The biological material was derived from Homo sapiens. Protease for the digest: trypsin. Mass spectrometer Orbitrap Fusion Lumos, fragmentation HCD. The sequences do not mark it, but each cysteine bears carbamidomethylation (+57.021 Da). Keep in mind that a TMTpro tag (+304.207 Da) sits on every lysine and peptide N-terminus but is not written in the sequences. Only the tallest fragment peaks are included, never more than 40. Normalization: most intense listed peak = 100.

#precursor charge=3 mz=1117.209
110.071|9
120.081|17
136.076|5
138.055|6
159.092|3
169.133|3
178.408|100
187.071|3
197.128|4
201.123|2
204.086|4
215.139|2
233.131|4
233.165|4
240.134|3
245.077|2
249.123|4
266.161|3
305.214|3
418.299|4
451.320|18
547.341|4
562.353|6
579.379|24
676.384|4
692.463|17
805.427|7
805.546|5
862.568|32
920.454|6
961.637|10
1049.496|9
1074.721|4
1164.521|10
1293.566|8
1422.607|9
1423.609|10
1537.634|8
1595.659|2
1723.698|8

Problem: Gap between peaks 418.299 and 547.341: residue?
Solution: The gap comes to 129.042. The residue that fits is glutamate (E), residue mass 129.043.

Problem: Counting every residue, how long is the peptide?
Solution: Residues: 24.

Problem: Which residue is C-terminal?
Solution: Lysine, i.e. K.

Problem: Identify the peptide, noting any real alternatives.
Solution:
* LEEEDEDEEDGESGCTFLVGLIQK (0.99)

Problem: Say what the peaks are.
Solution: 120.08 = imm(F), 187.07 = internal GE, 245.08 = internal ED, 249.12 = internal TF, 305.21 = intact tag, 418.30 = b1, 451.32 = y1, 547.34 = b2, 562.35 = y2-NH3, 579.38 = y2, 676.38 = b3, 692.46 = y3, 805.43 = b4, 805.55 = y4, 862.57 = y5, 920.45 = b5, 961.64 = y6, 1049.50 = b6, 1074.72 = y7, 1164.52 = b7, 1293.57 = b8, 1422.61 = b9, 1423.61 = b9 13C, 1537.63 = b10, 1723.70 = b12